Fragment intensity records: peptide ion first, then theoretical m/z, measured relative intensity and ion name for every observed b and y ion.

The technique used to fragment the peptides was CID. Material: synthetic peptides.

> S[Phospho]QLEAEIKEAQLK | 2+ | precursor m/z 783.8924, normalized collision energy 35
636.3639, 100.00 y11++; 1029.5939, 75.98 y9+; 700.3932, 75.00 y12++; 716.4301, 60.01 y6+; 1158.6365, 56.98 y10+; 829.5142, 52.00 y7+; 459.2926, 42.99 y4+; 588.3351, 39.99 y5+; 958.5568, 39.99 y8+; 579.8219, 27.00 y10++
515.3006, 18.01 y9++; 409.1483, 17.00 b3+; 1420.6720, 17.00 b12+; 260.1969, 13.00 y2+; 1307.5879, 12.00 b11+; 388.2554, 11.00 y3+; 710.8396, 11.00 b12++; 1271.7206, 8.00 y11+; 1108.4922, 7.00 b9+; 296.0642, 6.00 b2+
1179.5293, 6.00 b10+; 851.3546, 5.00 b7+; 490.2285, 4.00 b8++; 538.1909, 4.00 b4+; 609.2280, 4.00 b5+; 738.2706, 4.00 b6+; 479.7820, 3.00 y8++; 554.7498, 3.00 b9++; 654.2976, 3.00 b11++; 979.4496, 2.00 b8+
358.7187, 1.00 y6++; 590.2683, 1.00 b10++

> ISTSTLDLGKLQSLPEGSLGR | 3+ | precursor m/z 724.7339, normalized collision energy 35
715.3734, 100.00 y7+; 358.1903, 14.00 y7++; 785.4334, 12.00 y15++; 671.3779, 11.00 y13++; 842.4618, 10.00 b16++; 672.8721, 9.00 b13++; 915.4894, 9.00 y9+; 986.5391, 9.00 y19++; 629.3561, 8.00 b12++; 489.2780, 7.00 y5+
1457.8210, 6.00 b14+; 936.0153, 5.00 y18++; 618.3206, 4.00 y6+; 828.4574, 4.00 y8+; 892.4993, 4.00 y17++; 1030.0552, 4.00 y20++; 490.2508, 3.00 b5+; 603.3348, 3.00 b6+; 642.8671, 3.00 y12++; 831.4458, 3.00 b8+
414.7323, 2.00 y8++; 578.8196, 2.00 y11++; 888.4673, 2.00 b9+; 1016.5623, 2.00 b10+; 1129.6464, 2.00 b11+; 777.9405, 1.00 b15++; 1257.7048, 1.00 b12+; 1344.7369, 1.00 b13+

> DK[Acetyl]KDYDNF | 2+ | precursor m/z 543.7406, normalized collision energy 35
461.2010, 100.00 b7++; 801.3414, 75.98 y6+; 807.3519, 62.01 b6+; 921.3948, 49.00 b7+; 286.1397, 41.99 b2+; 692.3250, 25.00 b5+; 280.1292, 21.00 y2+; 166.0863, 16.00 y1+; 673.2464, 14.00 y5+; 395.1561, 13.00 y3+
414.2347, 11.00 b3+; 529.2617, 8.00 b4+; 486.2271, 6.00 y7++; 404.1796, 5.00 b6++; 558.2195, 5.00 y4+

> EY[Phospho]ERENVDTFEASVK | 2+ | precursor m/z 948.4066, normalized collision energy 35
883.8853, 100.00 y14++; 781.4091, 99.02 y7+; 1115.4041, 54.98 b8+; 782.3036, 40.99 b12++; 697.8492, 24.00 y12++; 896.4360, 24.00 y8+; 680.3614, 18.99 y6+; 558.2057, 18.01 b8++; 1000.3772, 17.00 b7+; 875.3538, 16.00 b14++
404.2504, 15.00 y4+; 825.8196, 14.00 b13++; 1492.5627, 14.00 b11+; 1563.5999, 14.00 b12+; 533.2930, 13.00 y5+; 1238.5900, 13.00 y11+; 901.3088, 12.00 b6+; 995.5044, 11.00 y9+; 787.2658, 10.00 b5+; 1109.5474, 10.00 y10+
1363.5203, 10.00 b10+; 333.2133, 9.00 y3+; 746.7850, 8.00 b11++; 762.3704, 8.00 y13++; 1216.4518, 8.00 b9+; 658.2232, 7.00 b4+; 502.1221, 5.00 b3+; 1394.6910, 5.00 y12+; 1749.7003, 5.00 b14+; 498.2558, 4.00 y9++
500.6922, 4.00 b7++; 682.2637, 4.00 b10++; 391.2082, 3.00 y7++; 373.0795, 2.00 b2+; 555.2773, 2.00 y10++; 608.7296, 2.00 b9++; 1650.6320, 2.00 b13+; 448.7216, 1.00 y8++

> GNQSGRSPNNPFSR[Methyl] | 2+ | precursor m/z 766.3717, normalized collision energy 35
748.3737, 100.00 y6+; 1012.4555, 58.98 b10+; 932.4584, 54.98 y8+; 845.4265, 54.00 y7+; 520.2878, 38.99 y4+; 600.2849, 34.01 b6+; 1343.6086, 26.00 b13+; 687.3169, 20.00 b7+; 616.8102, 15.00 y11++; 634.3307, 15.00 y5+
672.3080, 14.00 b13++; 628.7920, 13.00 b12++; 898.4126, 13.00 b9+; 1360.6716, 10.00 y12+; 555.2578, 8.00 b11++; 680.8395, 8.00 y12++; 423.2350, 7.00 y3+; 573.2941, 7.00 y10++; 544.7834, 5.00 y9++; 1256.5767, 5.00 b12+
387.1623, 4.00 b4+; 506.7314, 3.00 b10++; 300.1302, 2.00 b3+; 344.1621, 2.00 b7++; 466.7329, 2.00 y8++; 276.1666, 1.00 y2+; 392.6884, 1.00 b8++

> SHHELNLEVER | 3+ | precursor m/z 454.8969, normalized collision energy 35
416.2090, 100.00 b7++; 403.2299, 89.99 y3+; 532.2725, 81.01 y4+; 480.7303, 66.02 b8++; 359.6670, 46.00 b6++; 645.3566, 31.01 y5+; 718.3267, 22.00 b6+; 304.1616, 20.00 y2+; 323.1819, 18.01 y5++; 302.6455, 16.00 b5++
604.2838, 14.00 b5+; 759.3995, 14.00 y6+; 436.7455, 13.00 y7++; 530.2645, 10.00 b9++; 175.1190, 9.00 y1+; 380.2034, 9.00 y6++; 491.1997, 8.00 b4+; 362.1571, 5.00 b3+; 594.7858, 5.00 b10++; 831.4108, 5.00 b7+
246.1035, 4.00 b4++; 569.7962, 4.00 y9++; 202.1186, 3.00 y3++; 181.5822, 2.00 b3++; 225.0982, 2.00 b2+; 501.2667, 2.00 y8++; 638.3256, 2.00 y10++; 960.4534, 1.00 b8+

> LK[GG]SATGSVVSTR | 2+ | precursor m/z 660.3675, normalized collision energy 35
964.5058, 100.00 y10+; 603.8255, 24.00 y11++; 356.2292, 22.00 b2+; 806.4366, 20.00 y8+; 877.4738, 20.00 y9+; 705.3890, 18.99 y7+; 363.1987, 15.00 y3+; 443.2613, 11.00 b3+; 462.2671, 11.00 y4+; 957.5364, 11.00 b9+
615.3461, 9.00 b5+; 648.3675, 8.00 y6+; 514.2984, 7.00 b4+; 561.3355, 6.00 y5+; 858.4680, 6.00 b8+; 759.3995, 3.00 b7+; 1044.5684, 3.00 b10+; 276.1666, 2.00 y2+; 672.3675, 2.00 b6+; 1145.6161, 2.00 b11+
522.7878, 1.00 b10++

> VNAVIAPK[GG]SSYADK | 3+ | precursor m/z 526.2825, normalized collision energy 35
505.2511, 100.00 y8++; 597.3117, 70.02 y10++; 682.3644, 68.99 y12++; 540.7697, 50.00 y9++; 646.8459, 47.00 y11++; 739.3859, 31.01 y13++; 214.1186, 17.00 b2+; 285.1557, 17.00 b3+; 670.3043, 12.00 y6+; 384.2242, 8.00 b4+
497.3082, 8.00 b5+; 568.3453, 7.00 b6+; 496.2402, 6.00 y4+; 1009.4949, 5.00 y8+; 497.7876, 4.00 b9++; 583.2722, 3.00 y5+; 715.8674, 3.00 b13++; 262.1397, 2.00 y2+; 333.1768, 2.00 y3+; 454.2716, 2.00 b8++
456.7247, 2.00 y7++; 665.3981, 2.00 b7+; 1080.5320, 2.00 y9+; 1081.6000, 1.00 b10+

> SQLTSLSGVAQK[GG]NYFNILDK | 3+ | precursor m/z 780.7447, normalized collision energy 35
1006.5260, 100.00 y17++; 855.9441, 66.02 y14++; 734.3832, 60.01 y11++; 956.0021, 56.01 y16++; 912.4825, 54.98 y7+; 812.4281, 35.01 y13++; 698.8646, 31.01 y10++; 749.4192, 30.00 y6+; 329.1819, 23.00 b3+; 634.8353, 23.00 y9++
1026.5255, 20.00 y8+; 430.2296, 12.00 b4+; 602.3508, 12.00 y5+; 717.3777, 12.00 b7+; 630.3457, 11.00 b6+; 796.4073, 10.00 b14++; 873.4677, 10.00 b9+; 375.2238, 9.00 y3+; 657.8542, 8.00 b12++; 926.9630, 7.00 b16++
944.5048, 7.00 b10+; 488.3079, 6.00 y4+; 714.8757, 6.00 b13++; 1072.5634, 5.00 b11+; 262.1397, 4.00 y2+; 517.2617, 4.00 b5+; 983.5051, 4.00 b17++; 869.9416, 3.00 b15++; 1040.0471, 3.00 b18++; 1097.5605, 3.00 b19++
1268.6633, 3.00 y9+; 1467.7590, 3.00 y11+; 1396.7219, 2.00 y10+; 301.6790, 1.00 y5++; 456.7449, 1.00 y7++

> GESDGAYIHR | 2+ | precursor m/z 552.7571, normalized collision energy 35
588.3253, 100.00 y4+; 716.3839, 81.01 y6+; 425.2619, 60.01 y3+; 312.1779, 50.98 y2+; 831.4108, 48.00 y7+; 524.2463, 37.01 y9++; 416.2090, 34.01 y7++; 389.1303, 31.01 b4+; 930.3952, 27.00 b9+; 175.1190, 22.00 y1+
517.1889, 22.00 b6+; 659.3624, 21.00 y5+; 274.1034, 14.00 b3+; 680.2522, 11.00 b7+; 358.6956, 10.00 y6++; 793.3363, 9.00 b8+; 459.7250, 8.00 y8++; 187.0713, 6.00 b2+; 446.1518, 5.00 b5+; 330.1848, 3.00 y5++
465.7012, 3.00 b9++; 918.4428, 2.00 y8+

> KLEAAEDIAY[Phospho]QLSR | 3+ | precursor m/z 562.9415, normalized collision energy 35
757.3727, 100.00 b7+; 713.3367, 85.99 b12++; 409.1838, 77.00 y6++; 746.3233, 74.02 y5+; 471.2505, 68.02 b9++; 817.3604, 60.01 y6+; 656.7947, 52.98 b11++; 870.4567, 49.00 b8+; 262.1510, 47.00 y2+; 503.2936, 34.01 y4+
435.7320, 29.00 b8++; 592.7654, 25.00 b10++; 523.2393, 24.00 y8++; 513.3031, 20.00 b5+; 375.2350, 18.01 y3+; 465.7259, 16.00 y7++; 941.4938, 15.00 b9+; 373.6653, 14.00 y5++; 379.1900, 11.00 b7++; 442.2660, 10.00 b4+
175.1190, 9.00 y1+; 587.7606, 8.00 y9++; 371.2289, 6.00 b3+; 642.3457, 6.00 b6+; 723.3190, 5.00 y12++; 623.2792, 4.00 y10++; 1184.5234, 4.00 b10+; 658.7977, 3.00 y11++; 779.8611, 3.00 y13++; 930.4445, 3.00 y7+
186.1181, 2.00 b3++; 242.1863, 2.00 b2+; 252.1505, 2.00 y4++; 188.1212, 1.00 y3++; 257.1552, 1.00 b5++

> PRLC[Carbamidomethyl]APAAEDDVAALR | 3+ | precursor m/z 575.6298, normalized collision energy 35
648.3061, 100.00 b12++; 430.2773, 91.99 y4+; 598.3130, 74.02 b5+; 541.2584, 56.98 b10++; 599.8068, 56.98 y12++; 759.3995, 54.00 y7+; 683.8246, 50.00 b13++; 419.2236, 49.00 b8++; 483.7449, 47.00 b9++; 564.2882, 46.00 y11++
359.2401, 32.01 y3+; 644.3726, 32.01 y6+; 529.3456, 30.00 y5+; 888.4421, 26.00 y8+; 766.4028, 25.00 b7+; 383.7051, 24.00 b7++; 719.3432, 21.00 b14++; 775.8852, 21.00 b15++; 837.4399, 18.99 b8+; 348.1865, 16.00 b6++
480.2433, 13.00 y9++; 959.4792, 13.00 y9+; 288.2030, 12.00 y2+; 527.2759, 7.00 b4+; 444.7247, 6.00 y8++; 966.4825, 5.00 b9+; 175.1190, 4.00 y1+; 695.3657, 3.00 b6+; 736.3641, 3.00 y14++; 1030.5164, 3.00 y10+
254.1611, 2.00 b2+; 367.2452, 2.00 b3+; 380.2034, 2.00 y7++; 1196.5365, 2.00 b11+; 215.6423, 1.00 y4++; 265.1765, 1.00 y5++; 299.6601, 1.00 b5++; 515.7618, 1.00 y10++; 814.4147, 1.00 y15++; 1127.5691, 1.00 y11+